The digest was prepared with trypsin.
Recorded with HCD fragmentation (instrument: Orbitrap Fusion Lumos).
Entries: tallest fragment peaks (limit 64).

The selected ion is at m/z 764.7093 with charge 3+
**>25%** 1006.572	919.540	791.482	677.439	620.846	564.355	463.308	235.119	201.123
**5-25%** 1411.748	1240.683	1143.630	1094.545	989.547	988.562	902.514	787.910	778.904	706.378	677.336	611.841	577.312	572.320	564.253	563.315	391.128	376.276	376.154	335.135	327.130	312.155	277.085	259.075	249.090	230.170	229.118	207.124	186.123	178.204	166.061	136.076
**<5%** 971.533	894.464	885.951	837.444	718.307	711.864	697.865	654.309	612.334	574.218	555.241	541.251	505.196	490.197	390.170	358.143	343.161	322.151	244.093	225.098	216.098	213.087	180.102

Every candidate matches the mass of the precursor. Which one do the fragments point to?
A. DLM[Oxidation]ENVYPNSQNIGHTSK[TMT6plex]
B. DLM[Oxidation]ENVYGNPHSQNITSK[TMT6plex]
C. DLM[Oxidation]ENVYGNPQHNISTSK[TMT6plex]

Final answer: B, DLM[Oxidation]ENVYGNPHSQNITSK[TMT6plex]. The matched b and y ions number 12 for A, 20 for B and 16 for C.

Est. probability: 0.99
Interpreted peaks:
mz,ion
376.276,y1
463.308,y2
564.355,y3
677.439,y4
791.482,y5
919.540,y6
1006.572,y7
1143.630,y8
572.320,y8 2+
1240.683,y9
620.846,y9 2+
1411.748,y11
706.378,y11 2+
787.910,y12 2+
837.444,y13 2+
894.464,y14 2+
229.118,b2
376.154,b3
505.196,b4
718.307,b6
902.514,y6-NH3
988.562,y7-H2O
989.547,y7-NH3
563.315,y8-H2O 2+
611.841,y9-H2O 2+
612.334,y9-NH3 2+
697.865,y11-NH3 2+
778.904,y12-H2O 2+
885.951,y14-NH3 2+
312.155,b3-CH4SO
358.143,b3-H2O
555.241,b5-CH4SO
654.309,b6-CH4SO
201.123,a2
207.124,internal-PH-CO
216.098,internal-SQ
225.098,internal-HS
235.119,internal-PH
244.093,internal-EN
249.090,internal-M[Oxidation]E-CO
259.075,internal-M[Oxidation]E-H2O
277.085,internal-M[Oxidation]E
322.151,internal-PHS
335.135,internal-YGN
343.161,internal-ENV
390.170,internal-LM[Oxidation]E
391.128,internal-M[Oxidation]EN
490.197,internal-M[Oxidation]ENV
564.253,internal-PHSQN
677.336,internal-PHSQNI
136.076,imm. Y
230.170,cleaved tag